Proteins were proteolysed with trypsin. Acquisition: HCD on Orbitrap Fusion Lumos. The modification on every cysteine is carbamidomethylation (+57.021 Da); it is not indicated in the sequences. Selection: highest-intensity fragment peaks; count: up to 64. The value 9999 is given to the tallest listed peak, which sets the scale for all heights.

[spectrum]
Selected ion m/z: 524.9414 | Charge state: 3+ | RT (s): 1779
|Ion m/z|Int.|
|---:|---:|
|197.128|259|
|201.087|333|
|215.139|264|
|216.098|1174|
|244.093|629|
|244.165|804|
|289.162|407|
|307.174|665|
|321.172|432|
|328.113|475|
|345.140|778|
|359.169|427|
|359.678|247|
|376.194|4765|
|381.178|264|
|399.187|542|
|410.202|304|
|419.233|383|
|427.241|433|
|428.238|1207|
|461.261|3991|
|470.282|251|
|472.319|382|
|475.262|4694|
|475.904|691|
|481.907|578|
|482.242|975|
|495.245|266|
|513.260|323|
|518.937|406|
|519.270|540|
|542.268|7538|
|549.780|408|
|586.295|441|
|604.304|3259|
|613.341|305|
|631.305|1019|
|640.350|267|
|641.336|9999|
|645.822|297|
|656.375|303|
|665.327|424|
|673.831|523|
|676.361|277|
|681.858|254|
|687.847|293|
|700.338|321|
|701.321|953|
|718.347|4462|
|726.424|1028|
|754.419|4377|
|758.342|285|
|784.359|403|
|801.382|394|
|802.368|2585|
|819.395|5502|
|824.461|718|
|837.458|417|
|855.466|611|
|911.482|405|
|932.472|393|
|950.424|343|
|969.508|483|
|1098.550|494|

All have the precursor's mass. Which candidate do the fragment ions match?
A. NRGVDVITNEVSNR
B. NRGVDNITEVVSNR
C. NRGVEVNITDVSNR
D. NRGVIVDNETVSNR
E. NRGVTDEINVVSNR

Option A: NRGVDVITNEVSNR.

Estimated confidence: confident, 99%
Fragment matches: 289.162 y2; 376.194 y3; 475.262 y4; 604.304 y5; 718.347 y6; 359.678 y6(2+); 819.395 y7; 410.202 y7(2+); 932.472 y8; 427.241 b4; 542.268 b5; 641.336 b6; 321.172 b6(2+); 754.419 b7; 855.466 b8; 428.238 b8(2+); 969.508 b9; 1098.550 b10; 549.780 b10(2+); 359.169 y3-NH3; 586.295 y5-H2O; 700.338 y6-H2O; 701.321 y6-NH3; 801.382 y7-H2O; 802.368 y7-NH3; 837.458 b8-H2O; 419.233 b8-H2O(2+); 613.341 a6; 726.424 a7; 518.937 precursor-H2O(3+); 519.270 precursor-NH3(3+); 197.128 internal IT-H2O; 215.139 internal IT; 216.098 internal TN; 244.093 internal NE; 345.140 internal TNE